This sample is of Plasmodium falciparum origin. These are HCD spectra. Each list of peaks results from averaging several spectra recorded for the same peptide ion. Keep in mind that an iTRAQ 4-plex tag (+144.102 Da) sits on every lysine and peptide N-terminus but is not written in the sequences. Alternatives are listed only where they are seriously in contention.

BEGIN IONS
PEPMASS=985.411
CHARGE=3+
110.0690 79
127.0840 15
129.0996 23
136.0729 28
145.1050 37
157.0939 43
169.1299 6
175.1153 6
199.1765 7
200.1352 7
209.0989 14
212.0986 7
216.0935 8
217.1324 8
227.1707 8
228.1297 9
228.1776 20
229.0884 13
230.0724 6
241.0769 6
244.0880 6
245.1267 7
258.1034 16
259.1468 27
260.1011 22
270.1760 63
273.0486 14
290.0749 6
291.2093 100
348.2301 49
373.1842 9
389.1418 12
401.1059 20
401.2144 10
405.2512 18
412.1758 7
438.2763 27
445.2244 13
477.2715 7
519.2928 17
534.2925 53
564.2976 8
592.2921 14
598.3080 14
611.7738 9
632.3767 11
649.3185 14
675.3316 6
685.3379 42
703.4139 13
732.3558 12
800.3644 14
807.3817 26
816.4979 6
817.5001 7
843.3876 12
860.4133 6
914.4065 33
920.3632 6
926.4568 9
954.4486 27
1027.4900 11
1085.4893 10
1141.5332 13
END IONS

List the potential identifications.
{"NWFTNFMHAQTEDDDQT(+79.97)DGEGK": "95%"}

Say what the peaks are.
imm. H 110.0690, tag ion 145.1050, internal GEG 244.0880, b(1) 259.1468, y(1) 291.2093, y(2) 348.2301, b(2) 445.2244, y(3) 477.2715, y(4) 534.2925, a(3) 564.2976, b(3) 592.2921, b(8)++ 611.7738, y(5) 649.3185, b(4)-H2O 675.3316, y(6)-H3PO4 732.3558, b(5) 807.3817, y(7)-H3PO4 860.4133, a(6) 926.4568, b(6) 954.4486, b(7) 1085.4893

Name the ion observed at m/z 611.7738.
For m/z 611.7738, the assignment is b(8)++: the first 8 residues (NWFTNFMH), charge 2+.